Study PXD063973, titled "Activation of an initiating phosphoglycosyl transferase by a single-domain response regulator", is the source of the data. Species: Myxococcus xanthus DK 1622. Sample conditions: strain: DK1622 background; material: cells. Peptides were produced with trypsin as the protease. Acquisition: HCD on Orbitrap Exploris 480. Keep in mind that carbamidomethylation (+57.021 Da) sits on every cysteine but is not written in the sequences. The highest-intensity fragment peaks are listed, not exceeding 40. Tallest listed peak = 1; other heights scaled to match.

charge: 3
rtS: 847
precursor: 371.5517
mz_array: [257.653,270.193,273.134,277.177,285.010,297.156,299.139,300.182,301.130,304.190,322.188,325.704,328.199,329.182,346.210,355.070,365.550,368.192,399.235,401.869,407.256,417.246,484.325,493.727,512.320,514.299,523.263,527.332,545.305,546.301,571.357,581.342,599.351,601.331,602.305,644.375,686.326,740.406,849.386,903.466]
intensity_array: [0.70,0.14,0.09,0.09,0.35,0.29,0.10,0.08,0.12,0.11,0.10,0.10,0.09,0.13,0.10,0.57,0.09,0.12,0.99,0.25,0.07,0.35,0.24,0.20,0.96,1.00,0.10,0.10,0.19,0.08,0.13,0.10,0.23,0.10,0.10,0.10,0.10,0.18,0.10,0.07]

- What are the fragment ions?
  257.653 = y5²⁺, 270.193 = b2, 297.156 = int(PAQ), 300.182 = b5²⁺, 328.199 = y3-H2O, 329.182 = y3-NH3, 346.210 = y3, 365.550 = parent-H2O³⁺, 368.192 = int(PAQA), 399.235 = b3, 417.246 = y4, 484.325 = a4, 512.320 = b4, 514.299 = y5, 571.357 = a5, 581.342 = b5-H2O, 599.351 = b5, 601.331 = y6

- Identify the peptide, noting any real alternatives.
  - RLELSPAQAK - 0.99